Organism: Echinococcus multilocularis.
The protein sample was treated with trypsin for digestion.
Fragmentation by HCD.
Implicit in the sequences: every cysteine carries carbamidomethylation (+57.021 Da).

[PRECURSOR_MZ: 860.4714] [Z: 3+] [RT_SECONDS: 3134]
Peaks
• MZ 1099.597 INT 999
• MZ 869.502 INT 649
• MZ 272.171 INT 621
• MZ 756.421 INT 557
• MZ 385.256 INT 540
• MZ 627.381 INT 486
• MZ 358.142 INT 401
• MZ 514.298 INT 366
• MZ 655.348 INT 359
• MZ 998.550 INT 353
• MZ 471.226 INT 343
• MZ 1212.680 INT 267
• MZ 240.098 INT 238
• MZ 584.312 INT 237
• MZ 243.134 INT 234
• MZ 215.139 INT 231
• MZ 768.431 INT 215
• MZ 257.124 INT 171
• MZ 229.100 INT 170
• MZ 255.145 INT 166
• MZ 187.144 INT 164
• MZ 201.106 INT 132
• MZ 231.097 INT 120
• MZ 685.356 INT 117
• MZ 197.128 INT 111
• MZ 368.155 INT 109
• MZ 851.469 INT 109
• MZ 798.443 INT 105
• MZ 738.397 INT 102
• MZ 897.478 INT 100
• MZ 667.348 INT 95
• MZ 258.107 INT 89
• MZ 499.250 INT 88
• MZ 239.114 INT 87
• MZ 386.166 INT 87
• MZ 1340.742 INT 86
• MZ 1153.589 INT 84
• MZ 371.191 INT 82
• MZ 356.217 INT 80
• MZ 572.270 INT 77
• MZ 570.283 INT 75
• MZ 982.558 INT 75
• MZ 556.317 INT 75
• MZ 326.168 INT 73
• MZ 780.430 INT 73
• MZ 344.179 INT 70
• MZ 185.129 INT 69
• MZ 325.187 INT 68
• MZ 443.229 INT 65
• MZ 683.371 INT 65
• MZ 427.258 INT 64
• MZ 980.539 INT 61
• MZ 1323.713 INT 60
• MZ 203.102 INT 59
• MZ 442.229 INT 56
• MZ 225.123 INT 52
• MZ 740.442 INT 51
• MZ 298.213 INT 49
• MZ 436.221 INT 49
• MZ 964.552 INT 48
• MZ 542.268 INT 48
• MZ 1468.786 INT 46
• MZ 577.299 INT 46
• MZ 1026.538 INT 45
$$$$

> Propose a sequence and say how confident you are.
LTPMELLALEQQITELELELPR
Confidence in the match: very high, 99%

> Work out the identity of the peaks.
272.17	y(2)
385.26	y(3)
514.30	y(4)
627.38	y(5)
756.42	y(6)
869.50	y(7)
998.55	y(8)
1099.60	y(9)
1212.68	y(10)
1340.74	y(11)
1468.79	y(12)
215.14	b(2)
443.23	b(4)
572.27	b(5)
685.36	b(6)
798.44	b(7)
982.56	b(9)
255.15	y(2)-NH3
980.54	y(8)-H2O
1323.71	y(11)-NH3
197.13	b(2)-H2O
667.35	b(6)-H2O
780.43	b(7)-H2O
851.47	b(8)-H2O
964.55	b(9)-H2O
187.14	a(2)
185.13	int. LA
201.11	int. PM-CO
203.10	int. TE-CO
225.12	int. EL-H2O
229.10	int. PM
231.10	int. TE
240.10	int. EQ-H2O
243.13	int. EL
257.12	int. QQ
258.11	int. EQ
298.21	int. LLA
326.17	int. ITE-H2O
344.18	int. ITE
356.22	int. ELL
358.14	int. PME
368.16	int. EQQ-H2O
371.19	int. LEQ
386.17	int. EQQ
442.23	int. ALEQ
471.23	int. PMEL
499.25	int. LEQQ
584.31	int. PMELL
655.35	int. PMELLA

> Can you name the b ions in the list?
b2, b4, b5, b6, b7 and b9.

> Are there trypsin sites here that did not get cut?
None.

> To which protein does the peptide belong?
Ezrin (EmuJ_000517000, A0A068Y6H9), residues 246 to 267.